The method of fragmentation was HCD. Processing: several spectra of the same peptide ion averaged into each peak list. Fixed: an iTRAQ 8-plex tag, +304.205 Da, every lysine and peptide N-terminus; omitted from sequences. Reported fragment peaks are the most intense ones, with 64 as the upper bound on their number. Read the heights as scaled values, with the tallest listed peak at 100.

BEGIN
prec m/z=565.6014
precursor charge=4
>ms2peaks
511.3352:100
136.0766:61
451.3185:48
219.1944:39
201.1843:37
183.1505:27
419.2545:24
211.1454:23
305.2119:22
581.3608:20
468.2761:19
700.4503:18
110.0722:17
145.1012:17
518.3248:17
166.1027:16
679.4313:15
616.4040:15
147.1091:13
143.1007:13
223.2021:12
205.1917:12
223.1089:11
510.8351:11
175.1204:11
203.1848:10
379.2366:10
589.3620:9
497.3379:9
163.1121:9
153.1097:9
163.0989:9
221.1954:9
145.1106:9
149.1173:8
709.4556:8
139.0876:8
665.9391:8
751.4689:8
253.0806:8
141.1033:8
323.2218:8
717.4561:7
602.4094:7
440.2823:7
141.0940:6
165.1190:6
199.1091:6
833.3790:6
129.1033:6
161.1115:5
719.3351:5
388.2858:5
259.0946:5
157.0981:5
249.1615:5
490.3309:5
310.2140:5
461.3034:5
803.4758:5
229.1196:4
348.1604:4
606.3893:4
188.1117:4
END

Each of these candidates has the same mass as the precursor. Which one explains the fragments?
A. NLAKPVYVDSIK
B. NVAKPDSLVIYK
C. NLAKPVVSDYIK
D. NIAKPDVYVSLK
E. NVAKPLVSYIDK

Choose E, NVAKPLVSYIDK. For the b and y ions, the match counts are 4 for A, 7 for B, 6 for C, 3 for D and 10 for E.

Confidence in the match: 0.99
Annotated peaks:
136.0766 immonium Y
305.2119 intact tag
310.2140 internal-PLV
419.2545 b1
451.3185 y1
490.3309 a2
511.3352 b4^2+
518.3248 b2
581.3608 y10^3+
589.3620 b3
616.4040 b6^2+
665.9391 b7^2+
679.4313 y3
700.4503 b8-18^2+
709.4556 b8^2+